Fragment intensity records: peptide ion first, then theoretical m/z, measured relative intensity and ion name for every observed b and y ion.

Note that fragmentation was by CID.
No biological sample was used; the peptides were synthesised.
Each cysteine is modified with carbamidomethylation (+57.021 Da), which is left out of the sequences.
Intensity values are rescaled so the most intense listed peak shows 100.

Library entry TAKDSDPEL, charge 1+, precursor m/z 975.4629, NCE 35
301.187 | 1 "b3"
358.197 | 3 "y3"
416.214 | 7 "b4"
503.246 | 4 "b5"
618.273 | 100 "b6"
675.283 | 1 "y6"
715.326 | 1 "b7"
803.378 | 13 "y7"
844.368 | 13 "b8"
874.415 | 1 "y8"

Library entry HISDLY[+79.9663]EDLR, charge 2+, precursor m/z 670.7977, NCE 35
251.150 | 22 "b2"
288.203 | 44 "y2"
338.182 | 3 "b3"
403.230 | 2 "y3"
444.697 | 3 "y6++"
453.209 | 11 "b4"
502.210 | 2 "y7++"
527.200 | 1 "b8++"
532.273 | 5 "y4"
545.726 | 2 "y8++"
566.293 | 7 "b5"
583.742 | 2 "b9++"
602.268 | 5 "y9++"
775.302 | 8 "y5"
809.323 | 4 "b6"
888.386 | 18 "y6"
938.366 | 3 "b7"
1003.413 | 11 "y7"
1053.392 | 67 "b8"
1090.445 | 100 "y8"
1166.477 | 4 "b9"
1203.529 | 10 "y9"

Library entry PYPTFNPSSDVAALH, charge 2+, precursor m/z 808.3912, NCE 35
261.123 | 1 "b2"
411.235 | 1 "y4"
510.303 | 3 "y5"
606.292 | 2 "b5"
625.330 | 1 "y6"
678.333 | 100 "y13++"
712.362 | 1 "y7"
720.335 | 6 "b6"
759.865 | 8 "y14++"
799.394 | 5 "y8"
896.447 | 27 "y9"
1010.490 | 11 "y10"
1106.479 | 3 "b10"
1157.559 | 4 "y11"
1258.606 | 2 "y12"
1347.622 | 2 "b13"
1355.659 | 11 "y13"
1460.706 | 5 "b14"

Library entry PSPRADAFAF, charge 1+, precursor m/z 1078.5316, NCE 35
438.246 | 12 "b4"
509.283 | 11 "b5"
624.310 | 100 "b6"
641.293 | 10 "y6"
695.347 | 9 "b7"
797.394 | 11 "y7"
842.416 | 15 "b8"
894.447 | 28 "y8"
913.453 | 46 "b9"
981.479 | 7 "y9"

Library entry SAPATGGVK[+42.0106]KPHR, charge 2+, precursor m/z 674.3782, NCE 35
327.166 | 1 "b4"
409.231 | 16 "y3"
428.214 | 1 "b5"
460.775 | 3 "y8++"
511.299 | 7 "y9++"
537.326 | 6 "y4"
542.257 | 2 "b7"
546.817 | 1 "y10++"
595.344 | 100 "y11++"
630.862 | 4 "y12++"
641.325 | 1 "b8"
707.431 | 7 "y5"
806.500 | 2 "y6"
811.431 | 2 "b9"
863.521 | 5 "y7"
920.542 | 12 "y8"
939.526 | 3 "b10"
1021.590 | 5 "y9"
1173.637 | 3 "b12"
1189.680 | 1 "y11"

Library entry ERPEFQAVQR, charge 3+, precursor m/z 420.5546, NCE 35
143.579 | 1 "b2++"
175.119 | 6 "y1"
201.627 | 10 "y3++"
237.145 | 12 "y4++"
286.151 | 3 "b2"
301.174 | 13 "y5++"
303.178 | 29 "y2"
330.161 | 13 "b5++"
374.709 | 7 "y6++"
383.204 | 5 "b3"
394.190 | 55 "b6++"
402.246 | 56 "y3"
429.709 | 28 "b7++"
473.283 | 100 "y4"
479.243 | 10 "b8++"
487.756 | 7 "y8++"
512.246 | 5 "b4"
543.272 | 6 "b9++"
565.807 | 4 "y9++"
601.342 | 10 "y5"
659.315 | 9 "b5"
787.373 | 3 "b6"
858.410 | 3 "b7"

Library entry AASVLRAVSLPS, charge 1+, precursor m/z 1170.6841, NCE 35
442.266 | 4 "b5"
598.367 | 40 "b6"
669.404 | 13 "b7"
729.425 | 9 "y7"
768.473 | 18 "b8"
842.509 | 9 "y8"
855.505 | 43 "b9"
941.578 | 20 "y9"
968.589 | 100 "b10"
1028.610 | 18 "y10"
1065.641 | 79 "b11"
1099.647 | 5 "y11"

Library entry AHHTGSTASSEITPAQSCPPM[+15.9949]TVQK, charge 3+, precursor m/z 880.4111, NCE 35
346.162 | 10 "b3"
408.718 | 3 "y7++"
475.287 | 3 "y4"
488.733 | 7 "y8++"
532.249 | 3 "y9++"
533.731 | 7 "b11++"
590.273 | 21 "b12++"
596.278 | 7 "y10++"
622.323 | 7 "y5"
631.797 | 21 "y11++"
640.797 | 28 "b13++"
680.323 | 100 "y12++"
689.323 | 7 "b14++"
692.311 | 3 "b7"
719.376 | 7 "y6"
724.842 | 7 "b15++"
730.847 | 34 "y13++"
787.389 | 3 "y14++"
788.871 | 41 "b16++"
816.428 | 97 "y7"
832.387 | 41 "b17++"
895.427 | 7 "y16++"
912.402 | 97 "b18++"
937.412 | 7 "b10"
976.459 | 21 "y8"
1063.491 | 24 "y9"
1066.455 | 10 "b11"
1133.497 | 7 "b22++"
1179.539 | 17 "b12"
1183.031 | 34 "b23++"
1191.550 | 7 "y10"
1247.060 | 3 "b24++"
1262.587 | 24 "y11"
1280.587 | 34 "b13"
1359.640 | 31 "y12"
1460.687 | 7 "y13"

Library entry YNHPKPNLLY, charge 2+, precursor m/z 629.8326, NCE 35
182.081 | 1 "y1"
278.114 | 3 "b2"
295.165 | 5 "y2"
408.249 | 1 "y3"
415.172 | 29 "b3"
422.750 | 1 "y7++"
426.212 | 2 "b7++"
482.754 | 17 "b8++"
491.279 | 45 "y8++"
512.225 | 2 "b4"
522.292 | 7 "y4"
539.296 | 100 "b9++"
548.301 | 6 "y9++"
619.345 | 5 "y5"
640.320 | 3 "b5"
747.440 | 2 "y6"
844.493 | 49 "y7"
851.416 | 2 "b7"
964.500 | 9 "b8"
981.552 | 7 "y8"
1077.584 | 3 "b9"